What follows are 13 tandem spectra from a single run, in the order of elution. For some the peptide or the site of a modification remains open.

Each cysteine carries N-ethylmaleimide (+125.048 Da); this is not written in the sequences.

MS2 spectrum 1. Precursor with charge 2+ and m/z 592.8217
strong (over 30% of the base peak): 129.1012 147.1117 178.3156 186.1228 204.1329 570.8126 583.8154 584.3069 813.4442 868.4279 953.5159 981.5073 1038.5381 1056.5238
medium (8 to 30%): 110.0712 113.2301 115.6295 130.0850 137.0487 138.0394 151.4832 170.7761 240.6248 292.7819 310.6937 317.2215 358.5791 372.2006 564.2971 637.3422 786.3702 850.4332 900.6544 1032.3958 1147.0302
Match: NRTPPAGSSLGK
P(correct): 0.85
Modified residues: none | Intensity explained: 64% | Bond coverage: 5 of 11 | Peptide ends: one end was not made by the enzyme
What each peak is: 981.5073 [b10]; 583.8154 [precursor-H2O(2+)]; 204.1329 [y2]; 868.4279 [b9]; 1038.5381 [b11]; 129.1012 [y1-H2O]; 953.5159 [a10]; 147.1117 [y1]; 813.4442 [y9]; 584.3069 [precursor-NH3(2+)]; 186.1228 [y2-H2O]; 850.4332 [b9-H2O]; 372.2006 [b3]; 637.3422 [b6]; 317.2215 [y3]; 130.0850 [y1-NH3]

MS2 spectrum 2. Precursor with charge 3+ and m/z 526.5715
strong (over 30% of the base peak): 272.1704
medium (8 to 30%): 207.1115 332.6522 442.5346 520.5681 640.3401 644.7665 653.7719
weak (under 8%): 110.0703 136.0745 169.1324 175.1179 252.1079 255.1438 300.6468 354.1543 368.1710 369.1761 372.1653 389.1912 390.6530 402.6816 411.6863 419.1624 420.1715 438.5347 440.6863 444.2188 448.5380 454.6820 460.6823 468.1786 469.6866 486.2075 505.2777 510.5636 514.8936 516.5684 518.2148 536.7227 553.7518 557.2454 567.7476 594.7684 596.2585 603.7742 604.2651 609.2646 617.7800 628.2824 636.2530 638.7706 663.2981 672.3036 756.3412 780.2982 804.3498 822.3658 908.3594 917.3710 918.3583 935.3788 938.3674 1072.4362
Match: no confident match

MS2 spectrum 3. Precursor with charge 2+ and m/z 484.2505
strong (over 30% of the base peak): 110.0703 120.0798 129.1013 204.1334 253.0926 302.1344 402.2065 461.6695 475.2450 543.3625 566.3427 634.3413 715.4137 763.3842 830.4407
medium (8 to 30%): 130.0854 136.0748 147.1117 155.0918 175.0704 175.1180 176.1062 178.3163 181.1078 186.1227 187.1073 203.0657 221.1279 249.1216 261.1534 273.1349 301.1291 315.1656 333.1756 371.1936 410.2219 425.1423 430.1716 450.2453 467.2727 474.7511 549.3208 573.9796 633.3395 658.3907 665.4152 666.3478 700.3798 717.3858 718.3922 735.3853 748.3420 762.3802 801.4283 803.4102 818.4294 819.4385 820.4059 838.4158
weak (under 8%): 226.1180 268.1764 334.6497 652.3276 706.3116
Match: HDGN(deam)GVVLR
P(correct): 0.99
Modified residues: deamidation on N4 | Intensity explained: 33% | Bond coverage: 5 of 8
What each peak is: 110.0703 [H immonium]; 830.4407 [y8]; 715.4137 [y7]; 253.0926 [b2]; 543.3625 [y5]; 475.2450 [precursor-H2O(2+)]; 175.1180 [y1]; 425.1423 [b4]; 371.1936 [internal N(deam)GVV]; 658.3907 [y6]

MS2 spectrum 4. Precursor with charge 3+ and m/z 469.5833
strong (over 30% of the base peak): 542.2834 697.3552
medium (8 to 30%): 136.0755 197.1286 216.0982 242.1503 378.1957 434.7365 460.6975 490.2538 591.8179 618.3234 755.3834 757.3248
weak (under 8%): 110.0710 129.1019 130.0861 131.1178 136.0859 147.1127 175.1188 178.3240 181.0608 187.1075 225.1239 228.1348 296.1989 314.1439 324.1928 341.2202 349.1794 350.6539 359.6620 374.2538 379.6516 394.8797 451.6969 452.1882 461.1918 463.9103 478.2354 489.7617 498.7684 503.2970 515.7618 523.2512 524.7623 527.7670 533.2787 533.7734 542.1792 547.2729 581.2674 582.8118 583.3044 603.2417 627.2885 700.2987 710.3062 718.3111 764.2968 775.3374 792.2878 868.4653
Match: (pyro)-ELVSQIHDEARK
P(correct): 0.70
What each peak is: 542.2834 [y9(2+)]; 591.8179 [y10(2+)]; 755.3834 [y6]; 197.1286 [a2]; 378.1957 [y6(2+)]; 216.0982 [internal SQ]; 618.3234 [y5]; 490.2538 [y8-NH3(2+)]; 434.7365 [y7(2+)]; 242.1503 [internal QI]; 225.1239 [b2]; 868.4653 [y7]; 147.1127 [y1]; 110.0710 [H immonium]; 489.7617 [y8-H2O(2+)]; 503.2970 [y4]; 129.1019 [y1-H2O]; 533.2787 [y9-H2O(2+)]; 498.7684 [y8(2+)]; 296.1989 [a3]; 324.1928 [b3]; 374.2538 [y3]; 533.7734 [y9-NH3(2+)]; 394.8797 [y10(3+)]; 130.0861 [y1-NH3]; 582.8118 [y10-H2O(2+)]; 187.1075 [internal VS]; 583.3044 [y10-NH3(2+)]; 463.9103 [precursor-NH3(3+)]

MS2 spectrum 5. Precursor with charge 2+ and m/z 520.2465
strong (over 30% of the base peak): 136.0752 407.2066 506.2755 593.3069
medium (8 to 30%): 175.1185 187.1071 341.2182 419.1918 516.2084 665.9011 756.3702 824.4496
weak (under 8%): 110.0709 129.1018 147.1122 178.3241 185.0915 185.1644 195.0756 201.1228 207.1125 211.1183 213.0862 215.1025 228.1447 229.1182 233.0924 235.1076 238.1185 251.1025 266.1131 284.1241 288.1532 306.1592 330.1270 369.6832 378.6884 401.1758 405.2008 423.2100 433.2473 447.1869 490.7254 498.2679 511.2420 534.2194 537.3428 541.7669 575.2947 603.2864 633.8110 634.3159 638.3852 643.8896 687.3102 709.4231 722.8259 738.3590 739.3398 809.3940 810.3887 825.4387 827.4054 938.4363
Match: (pyro)-ETAYSVTMR
P(correct): 0.75
What each peak is: 593.3069 [y5]; 136.0752 [Y immonium]; 407.2066 [y3]; 506.2755 [y4]; 756.3702 [y6]; 187.1071 [internal SV]; 419.1918 [a4]; 175.1185 [y1]; 516.2084 [b5-H2O]; 306.1592 [y2]; 207.1125 [internal AY-CO]; 266.1131 [b3-H2O]; 534.2194 [b5]; 378.6884 [y6(2+)]; 447.1869 [b4]; 511.2420 [precursor-H2O(2+)]; 233.0924 [internal YS-H2O]; 201.1228 [internal VT]; 251.1025 [internal YS]; 738.3590 [y6-H2O]; 827.4054 [y7]; 405.2008 [y7-H2O(2+)]; 575.2947 [y5-H2O]; 739.3398 [y6-NH3]; 284.1241 [b3]; 369.6832 [y6-H2O(2+)]; 809.3940 [y7-H2O]; 288.1532 [y5-H2O(2+)]; 235.1076 [internal AY]; 195.0756 [b2-H2O]; 185.0915 [a2]; 213.0862 [b2]

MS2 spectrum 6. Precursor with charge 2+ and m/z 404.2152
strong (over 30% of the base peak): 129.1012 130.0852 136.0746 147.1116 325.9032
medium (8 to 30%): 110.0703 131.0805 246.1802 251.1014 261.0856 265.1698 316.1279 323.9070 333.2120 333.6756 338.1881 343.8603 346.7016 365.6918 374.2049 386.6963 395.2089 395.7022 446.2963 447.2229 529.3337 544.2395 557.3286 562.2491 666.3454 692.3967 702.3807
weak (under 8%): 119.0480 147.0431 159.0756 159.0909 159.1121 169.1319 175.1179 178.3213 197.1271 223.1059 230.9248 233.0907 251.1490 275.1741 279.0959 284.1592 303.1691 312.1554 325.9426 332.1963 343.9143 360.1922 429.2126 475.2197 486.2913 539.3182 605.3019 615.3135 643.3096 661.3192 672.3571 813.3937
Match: DYT(-h2o)LSVK
P(correct): 0.90
Modified residues: dehydration on T3 | Intensity explained: 61% | Bond coverage: 6 of 6
What each peak is: 136.0746 [Y immonium]; 147.1116 [y1]; 129.1012 [y1-H2O]; 130.0852 [y1-NH3]; 333.2120 [y3]; 446.2963 [y4]; 346.7016 [y6(2+)]; 447.2229 [a4]; 395.2089 [precursor-H2O(2+)]; 692.3967 [y6]; 251.1014 [a2]; 265.1698 [y5(2+)]; 261.0856 [b2-H2O]; 338.1881 [y6-NH3(2+)]; 544.2395 [b5-H2O]; 246.1802 [y2]; 529.3337 [y5]; 395.7022 [precursor-NH3(2+)]; 562.2491 [b5]; 197.1271 [internal T(-h2o)L]; 475.2197 [b4]; 169.1319 [internal T(-h2o)L-CO]; 279.0959 [b2]; 284.1592 [internal T(-h2o)LS]; 661.3192 [b6]; 643.3096 [b6-H2O]; 360.1922 [internal YT(-h2o)L]

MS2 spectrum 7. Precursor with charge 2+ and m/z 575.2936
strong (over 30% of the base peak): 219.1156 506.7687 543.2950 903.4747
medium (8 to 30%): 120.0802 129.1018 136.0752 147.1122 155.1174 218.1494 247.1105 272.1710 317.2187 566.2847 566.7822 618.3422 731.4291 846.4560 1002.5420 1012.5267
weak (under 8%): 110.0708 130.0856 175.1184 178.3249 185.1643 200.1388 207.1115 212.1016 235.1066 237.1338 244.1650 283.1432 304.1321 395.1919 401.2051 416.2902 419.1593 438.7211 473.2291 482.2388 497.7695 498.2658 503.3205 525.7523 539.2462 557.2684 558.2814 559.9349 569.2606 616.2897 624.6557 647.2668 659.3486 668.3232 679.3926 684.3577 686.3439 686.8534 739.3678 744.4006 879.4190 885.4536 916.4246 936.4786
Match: M(ox)VGDIDSVVAK
P(correct): 0.99
Modified residues: oxidation on M1 | Intensity explained: 64% | Bond coverage: 10 of 10 | Peptide ends: one end was not made by the enzyme
What each peak is: 903.4747 [y9]; 219.1156 [a2]; 543.2950 [precursor-CH4SO(2+)]; 247.1105 [b2]; 618.3422 [y6]; 846.4560 [y8]; 218.1494 [y2]; 731.4291 [y7]; 1002.5420 [y10]; 147.1122 [y1]; 317.2187 [y3]; 566.7822 [precursor-NH3(2+)]; 129.1018 [y1-H2O]; 566.2847 [precursor-H2O(2+)]; 503.3205 [y5]; 419.1593 [b4]; 304.1321 [b3]; 130.0856 [y1-NH3]; 885.4536 [y9-H2O]; 401.2051 [internal DSVV]; 416.2902 [y4]; 200.1388 [y2-H2O]; 647.2668 [b6]

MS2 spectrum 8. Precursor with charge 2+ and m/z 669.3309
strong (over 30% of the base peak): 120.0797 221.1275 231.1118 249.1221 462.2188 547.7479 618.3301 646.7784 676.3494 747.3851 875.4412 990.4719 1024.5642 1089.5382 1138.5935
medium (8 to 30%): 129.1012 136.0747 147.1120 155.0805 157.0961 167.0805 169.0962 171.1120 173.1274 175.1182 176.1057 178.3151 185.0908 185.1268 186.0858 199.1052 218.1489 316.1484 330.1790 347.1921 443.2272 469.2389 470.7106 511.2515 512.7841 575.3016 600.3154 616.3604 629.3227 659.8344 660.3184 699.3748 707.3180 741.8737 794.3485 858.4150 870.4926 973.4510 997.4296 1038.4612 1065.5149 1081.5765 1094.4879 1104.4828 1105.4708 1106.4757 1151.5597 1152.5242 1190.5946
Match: FTVDQATLN(deam)EAK
P(correct): 0.99
Modified residues: deamidation on N9 | Intensity explained: 45% | Bond coverage: 11 of 11
What each peak is: 990.4719 [y9]; 1089.5382 [y10]; 249.1221 [b2]; 221.1275 [a2]; 747.3851 [y7]; 462.2188 [y4]; 676.3494 [y6]; 875.4412 [y8]; 120.0797 [F immonium]; 231.1118 [b2-H2O]; 575.3016 [y5]; 660.3184 [precursor-H2O(2+)]; 330.1790 [b3-H2O]; 858.4150 [y8-NH3]; 218.1489 [y2]; 1190.5946 [y11]; 347.1921 [y3]; 973.4510 [b9-H2O]; 129.1012 [y1-H2O]; 147.1120 [y1]; 316.1484 [internal TVD]

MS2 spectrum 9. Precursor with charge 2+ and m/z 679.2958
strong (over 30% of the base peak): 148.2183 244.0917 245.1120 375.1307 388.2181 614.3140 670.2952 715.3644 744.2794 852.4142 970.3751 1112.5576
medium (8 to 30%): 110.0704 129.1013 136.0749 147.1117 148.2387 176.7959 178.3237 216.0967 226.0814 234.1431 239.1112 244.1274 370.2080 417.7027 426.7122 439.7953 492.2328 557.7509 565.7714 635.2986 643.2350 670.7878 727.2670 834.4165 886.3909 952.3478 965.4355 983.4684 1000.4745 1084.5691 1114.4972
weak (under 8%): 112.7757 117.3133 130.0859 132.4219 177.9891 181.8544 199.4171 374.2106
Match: NEMMHTPEPGSK
P(correct): 0.99
Modified residues: none | Intensity explained: 66% | Bond coverage: 8 of 11 | Peptide ends: one end was not made by the enzyme
What each peak is: 388.2181 [y4]; 715.3644 [y7]; 614.3140 [y6]; 670.2952 [precursor-H2O(2+)]; 852.4142 [y8]; 244.0917 [b2]; 744.2794 [b6]; 970.3751 [b8]; 375.1307 [b3]; 983.4684 [y9]; 557.7509 [y10(2+)]; 147.1117 [y1]; 129.1013 [y1-H2O]; 239.1112 [internal HT]; 492.2328 [y9(2+)]; 834.4165 [y8-H2O]; 952.3478 [b8-H2O]; 643.2350 [b5]; 1114.4972 [y10]; 216.0967 [a2]; 965.4355 [y9-H2O]; 110.0704 [H immonium]; 670.7878 [precursor-NH3(2+)]; 417.7027 [y8-H2O(2+)]; 370.2080 [y4-H2O]; 234.1431 [y2]; 426.7122 [y8(2+)]; 226.0814 [b2-H2O]; 130.0859 [y1-NH3]

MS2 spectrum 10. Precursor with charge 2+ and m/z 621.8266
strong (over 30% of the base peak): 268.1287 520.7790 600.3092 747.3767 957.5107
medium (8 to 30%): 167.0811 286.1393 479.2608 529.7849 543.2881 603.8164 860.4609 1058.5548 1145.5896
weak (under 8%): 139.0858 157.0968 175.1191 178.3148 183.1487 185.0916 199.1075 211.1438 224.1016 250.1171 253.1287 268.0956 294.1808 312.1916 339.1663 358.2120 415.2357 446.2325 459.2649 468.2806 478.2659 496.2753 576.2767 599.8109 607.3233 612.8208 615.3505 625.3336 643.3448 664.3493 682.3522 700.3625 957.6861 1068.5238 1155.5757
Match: PSTPLFGPPSSR
P(correct): 0.99
Modified residues: none | Intensity explained: 93% | Bond coverage: 9 of 11
What each peak is: 957.5107 [y9]; 600.3092 [y6]; 747.3767 [y7]; 520.7790 [y10-H2O(2+)]; 268.1287 [b3-H2O]; 479.2608 [y9(2+)]; 543.2881 [y5]; 1145.5896 [y11]; 286.1393 [b3]; 529.7849 [y10(2+)]; 167.0811 [b2-H2O]; 860.4609 [y8]; 1058.5548 [y10]; 294.1808 [internal TPL-H2O]; 185.0916 [b2]; 183.1487 [internal PL-CO]; 612.8208 [precursor-H2O(2+)]; 211.1438 [internal PL]; 643.3448 [b6]; 157.0968 [a2]; 358.2120 [internal PLF]; 496.2753 [b5]; 468.2806 [a5]; 682.3522 [b7-H2O]; 625.3336 [b6-H2O]; 339.1663 [internal GPPS]; 478.2659 [b5-H2O]; 615.3505 [a6]; 312.1916 [internal TPL]; 415.2357 [internal PLFG]; 175.1191 [y1]; 446.2325 [y4]; 700.3625 [b7]; 1068.5238 [b11]; 199.1075 [internal TP]

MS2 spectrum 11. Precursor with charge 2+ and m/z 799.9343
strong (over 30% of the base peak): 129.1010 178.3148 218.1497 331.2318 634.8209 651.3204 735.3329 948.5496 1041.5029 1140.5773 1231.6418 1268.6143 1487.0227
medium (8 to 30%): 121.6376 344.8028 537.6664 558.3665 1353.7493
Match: PRNPADAATFVQLAK
P(correct): 0.90
Modified residues: none | Intensity explained: 58% | Bond coverage: 5 of 14
What each peak is: 651.3204 [b6]; 1140.5773 [b11]; 634.8209 [b12(2+)]; 948.5496 [y9]; 1041.5029 [b10]; 218.1497 [y2]; 129.1010 [y1-H2O]; 331.2318 [y3]

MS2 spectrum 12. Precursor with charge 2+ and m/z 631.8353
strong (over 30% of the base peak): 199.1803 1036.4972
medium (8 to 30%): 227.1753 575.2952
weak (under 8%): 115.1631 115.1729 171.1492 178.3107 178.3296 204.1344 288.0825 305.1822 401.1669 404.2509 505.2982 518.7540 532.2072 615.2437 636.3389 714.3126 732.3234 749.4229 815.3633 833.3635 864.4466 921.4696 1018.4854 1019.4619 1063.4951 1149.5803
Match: LIN(deam)GDIMTVTGK
P(correct): 0.99
Modified residues: deamidation on N3 | Intensity explained: 91% | Bond coverage: 10 of 11
What each peak is: 1036.4972 [y10]; 199.1803 [a2]; 227.1753 [b2]; 575.2952 [y11(2+)]; 636.3389 [y6]; 305.1822 [y3]; 921.4696 [y9]; 1018.4854 [y10-H2O]; 1149.5803 [y11]; 505.2982 [y5]; 749.4229 [y7]; 864.4466 [y8]; 288.0825 [internal N(deam)GD]; 404.2509 [y4]; 401.1669 [internal IN(deam)GD]; 204.1344 [y2]; 518.7540 [y10(2+)]

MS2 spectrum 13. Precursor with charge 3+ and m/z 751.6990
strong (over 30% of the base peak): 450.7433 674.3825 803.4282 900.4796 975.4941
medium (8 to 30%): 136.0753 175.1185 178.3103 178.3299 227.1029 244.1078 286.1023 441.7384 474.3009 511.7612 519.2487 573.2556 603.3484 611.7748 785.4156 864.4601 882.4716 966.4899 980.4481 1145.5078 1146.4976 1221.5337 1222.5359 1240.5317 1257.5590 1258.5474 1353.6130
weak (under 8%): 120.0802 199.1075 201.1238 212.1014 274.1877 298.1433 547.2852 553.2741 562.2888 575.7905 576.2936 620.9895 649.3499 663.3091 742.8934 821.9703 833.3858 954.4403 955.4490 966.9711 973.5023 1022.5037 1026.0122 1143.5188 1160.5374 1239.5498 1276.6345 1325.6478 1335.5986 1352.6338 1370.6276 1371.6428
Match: DSTPFREFYN(-nh3)IPEAETVVR
P(correct): 0.70
What each peak is: 900.4796 [y8]; 803.4282 [y7]; 975.4941 [y16(2+)]; 450.7433 [y8(2+)]; 674.3825 [y6]; 882.4716 [y8-H2O]; 1353.6130 [b11]; 441.7384 [y8-H2O(2+)]; 603.3484 [y5]; 785.4156 [y7-H2O]; 1240.5317 [b10]; 286.1023 [b3-H2O]; 136.0753 [Y immonium]; 474.3009 [y4]; 980.4481 [b8]; 227.1029 [internal PE]; 966.4899 [y16-H2O(2+)]; 175.1185 [y1]; 274.1877 [y2]; 120.0802 [F immonium]; 1143.5188 [b9]; 966.9711 [y16-NH3(2+)]; 199.1075 [internal TP]; 1026.0122 [y17(2+)]; 1335.5986 [b11-H2O]; 547.2852 [y10-NH3(2+)]; 201.1238 [internal TV]; 833.3858 [b7]

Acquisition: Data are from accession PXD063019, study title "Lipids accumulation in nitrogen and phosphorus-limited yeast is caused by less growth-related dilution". The study covers Yarrowia lipolytica and Rhodotorula toruloides. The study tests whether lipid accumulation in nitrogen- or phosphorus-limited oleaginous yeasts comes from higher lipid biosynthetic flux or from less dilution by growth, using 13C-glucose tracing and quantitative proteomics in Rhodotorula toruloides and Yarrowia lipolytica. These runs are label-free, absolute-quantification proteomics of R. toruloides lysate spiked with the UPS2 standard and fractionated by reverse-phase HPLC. Conditions of this sample: strain: IFO0880; material: cells; method: label-free data-dependent acquisition, Orbitrap Fusion Lumos. Enzyme used for proteolysis: trypsin. Fragmentation method: HCD.